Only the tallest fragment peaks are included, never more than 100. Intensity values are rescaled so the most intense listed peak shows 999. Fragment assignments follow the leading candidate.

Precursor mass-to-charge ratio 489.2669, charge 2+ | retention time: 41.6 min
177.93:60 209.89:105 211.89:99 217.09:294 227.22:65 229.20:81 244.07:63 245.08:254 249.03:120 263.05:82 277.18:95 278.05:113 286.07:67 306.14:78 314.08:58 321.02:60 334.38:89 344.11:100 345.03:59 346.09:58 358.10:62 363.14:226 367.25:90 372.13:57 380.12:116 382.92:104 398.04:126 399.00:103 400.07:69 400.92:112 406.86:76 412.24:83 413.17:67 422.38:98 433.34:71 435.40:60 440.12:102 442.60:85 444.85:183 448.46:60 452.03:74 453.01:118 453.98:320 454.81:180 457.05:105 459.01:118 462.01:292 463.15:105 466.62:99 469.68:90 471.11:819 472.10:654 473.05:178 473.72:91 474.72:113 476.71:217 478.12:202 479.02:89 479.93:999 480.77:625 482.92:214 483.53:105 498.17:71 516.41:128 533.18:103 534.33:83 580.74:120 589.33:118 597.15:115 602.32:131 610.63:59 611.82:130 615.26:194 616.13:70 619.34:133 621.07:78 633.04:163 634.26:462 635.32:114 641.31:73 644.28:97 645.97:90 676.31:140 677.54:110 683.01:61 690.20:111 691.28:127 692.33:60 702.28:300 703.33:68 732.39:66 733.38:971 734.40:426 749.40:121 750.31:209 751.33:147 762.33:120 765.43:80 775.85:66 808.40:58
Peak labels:
- 306.14: y2+
- 363.14: y3+
- 533.18: y5+
- 634.26: y6+
- 733.38: y7+
- 367.25: y7++
- 245.08: b2+
- 344.11: b3+
- 615.26: b6+
- 498.17: b5-H2O+
- 217.09: a2+
- 479.93: p-H2O++
- 616.13: b6+ M+1
- 635.32: y6+ M+1
- 734.40: y7+ M+1
Rank 1: MIVTAVGMR
Match probability: 0.90
Competing matches: MLVTAVGMR 0.05
Leucine and isoleucine cannot be told apart here.
Chemical formula: C41H76N12O11S2; Neutral mass: 976.519 Da

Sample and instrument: Enzymatic digestion was performed using trypsin. Fragmented by CID. Expect fragment mass errors of up to 0.5 m/z.